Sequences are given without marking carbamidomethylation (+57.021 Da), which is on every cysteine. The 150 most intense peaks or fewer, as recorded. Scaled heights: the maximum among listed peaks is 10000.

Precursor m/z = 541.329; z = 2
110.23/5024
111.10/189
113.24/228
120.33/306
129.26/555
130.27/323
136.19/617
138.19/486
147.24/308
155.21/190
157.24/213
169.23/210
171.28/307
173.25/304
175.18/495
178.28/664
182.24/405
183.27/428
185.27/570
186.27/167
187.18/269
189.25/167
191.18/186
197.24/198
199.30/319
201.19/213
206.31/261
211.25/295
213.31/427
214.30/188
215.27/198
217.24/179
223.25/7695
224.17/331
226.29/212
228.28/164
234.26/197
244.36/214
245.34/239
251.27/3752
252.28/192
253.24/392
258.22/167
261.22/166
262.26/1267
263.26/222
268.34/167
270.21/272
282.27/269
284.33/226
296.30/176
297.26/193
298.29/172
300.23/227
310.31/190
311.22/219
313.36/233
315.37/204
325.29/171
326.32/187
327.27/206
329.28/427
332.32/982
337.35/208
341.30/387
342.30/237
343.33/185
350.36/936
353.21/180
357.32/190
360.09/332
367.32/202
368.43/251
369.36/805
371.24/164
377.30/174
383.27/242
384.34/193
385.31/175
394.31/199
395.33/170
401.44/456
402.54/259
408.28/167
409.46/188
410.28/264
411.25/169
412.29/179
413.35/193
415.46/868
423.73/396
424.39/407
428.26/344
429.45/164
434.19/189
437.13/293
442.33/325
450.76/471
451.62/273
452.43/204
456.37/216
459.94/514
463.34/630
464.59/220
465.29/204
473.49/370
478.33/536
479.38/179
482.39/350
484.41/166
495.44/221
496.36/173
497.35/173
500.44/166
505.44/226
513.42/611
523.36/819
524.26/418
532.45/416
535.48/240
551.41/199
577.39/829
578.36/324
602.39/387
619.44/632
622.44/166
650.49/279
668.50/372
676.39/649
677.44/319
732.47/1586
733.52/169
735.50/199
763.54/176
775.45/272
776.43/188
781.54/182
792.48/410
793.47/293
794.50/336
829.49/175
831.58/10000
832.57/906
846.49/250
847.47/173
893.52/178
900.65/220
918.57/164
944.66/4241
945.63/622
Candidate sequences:
1) HIVIRPLAY (confidence 99%)
Modified residues: none
Molecular formula: C52H84N14O11
Theoretical neutral mass: 1080.6444 Da
Bonds covered: 5 of 8
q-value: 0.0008
Measured neutral mass: 1080.643 Da
Specificity: one end was not made by the enzyme
Order taken from the database: I4-L7
Annotated peaks: 136.19 = immonium Y, 182.24 = y1, 223.25 = a2, 251.27 = b2, 253.24 = y2, 332.32 = b3-H2O, 350.36 = b3, 415.46 = b7++, 732.47 = y6, 733.52 = y6 isotope, 831.58 = y7, 832.57 = y7 isotope, 900.65 = b8, 944.66 = y8, 945.63 = y8 isotope

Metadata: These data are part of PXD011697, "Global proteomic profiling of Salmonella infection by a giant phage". organism=Salmonella phage SPN3US. Digestion was done with trypsin. MS instrument: Orbitrap Fusion Lumos. Fragments were measured at unit resolution, so match them within 0.5 m/z.